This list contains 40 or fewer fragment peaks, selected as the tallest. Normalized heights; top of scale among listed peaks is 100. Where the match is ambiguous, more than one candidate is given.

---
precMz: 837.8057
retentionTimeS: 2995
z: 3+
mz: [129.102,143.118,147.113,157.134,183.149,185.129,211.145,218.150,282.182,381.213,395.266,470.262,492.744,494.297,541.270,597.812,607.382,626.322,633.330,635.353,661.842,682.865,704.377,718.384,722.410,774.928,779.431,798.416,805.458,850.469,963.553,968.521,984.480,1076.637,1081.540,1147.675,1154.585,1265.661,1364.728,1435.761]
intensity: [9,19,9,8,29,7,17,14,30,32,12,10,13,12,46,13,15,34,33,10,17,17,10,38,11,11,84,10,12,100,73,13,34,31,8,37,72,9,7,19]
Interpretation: GIPTVHTVYGEPIAILAGDLLYAK
Posterior probability: 99%
Mods: none | Formula: C118H187N27O33 | Error: +6.7 ppm | Bond coverage: 15 of 23 | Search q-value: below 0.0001 | Organism: Methanococcus maripaludis
Ions assigned:
| m/z | ion |
|---|---|
| 850.469 | y8 |
| 779.431 | y7 |
| 963.553 | y9 |
| 1154.585 | b11 |
| 718.384 | b14(2+) |
| 1147.675 | y11 |
| 626.322 | b12(2+) |
| 381.213 | y3 |
| 1076.637 | y10 |
| 282.182 | int. PIA |
| 183.149 | int. IP-28 |
| 143.118 | a2 |
| 1435.761 | b14 |
| 682.865 | b13(2+) |
| 211.145 | int. IP |
| 607.382 | y5 |
| 218.150 | y2 |
| 968.521 | b9 |
| 805.458 | b8 |
| 494.297 | y4 |
| 395.266 | int. PIAI |
| 774.928 | b15(2+) |
| 722.410 | y6 |
| 635.353 | int. PTVHTV |
| 129.102 | y1-18 |
| 147.113 | y1 |
| 157.134 | int. IA-28 |
| 185.129 | int. IA |
| 1364.728 | b13 |

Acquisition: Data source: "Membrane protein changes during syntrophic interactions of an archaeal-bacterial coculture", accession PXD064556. Species in the dataset: Nitratidesulfovibrio vulgaris str. Hildenborough and Methanococcus maripaludis S2. Sample details: treatment: monoculture; material: whole cells; medium: CCMA medium, anaerobic, 37 °C; time: stationary phase. Protease for the digest: trypsin. Fragmentation: HCD; instrument: Orbitrap Exploris 480.